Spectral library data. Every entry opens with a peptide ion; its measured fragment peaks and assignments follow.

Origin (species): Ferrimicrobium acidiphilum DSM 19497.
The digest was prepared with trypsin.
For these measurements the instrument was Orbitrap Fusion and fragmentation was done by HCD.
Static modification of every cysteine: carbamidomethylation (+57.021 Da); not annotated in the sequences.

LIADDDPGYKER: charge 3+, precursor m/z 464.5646
159.077	6	AD-CO internal
171.952	3	?
175.119	5	y1
187.071	8	AD internal
199.181	55	a2
227.176	14	b2
302.100	5	ADD internal
346.090	8	DDD internal
375.202	100	y6++
417.126	15	ADDD internal
432.254	7	y3
432.714	5	y7++
433.214	7	?
490.227	10	y8++
505.984	4	?
530.218	5	?
547.742	12	y9++
583.262	69	y10++
595.320	7	y4
636.833	5	?
639.802	9	y11++
640.310	10	?
652.345	25	y5
749.398	81	y6
751.389	5	?
979.444	6	y8
1226.248	5	?
Est. probability: 99%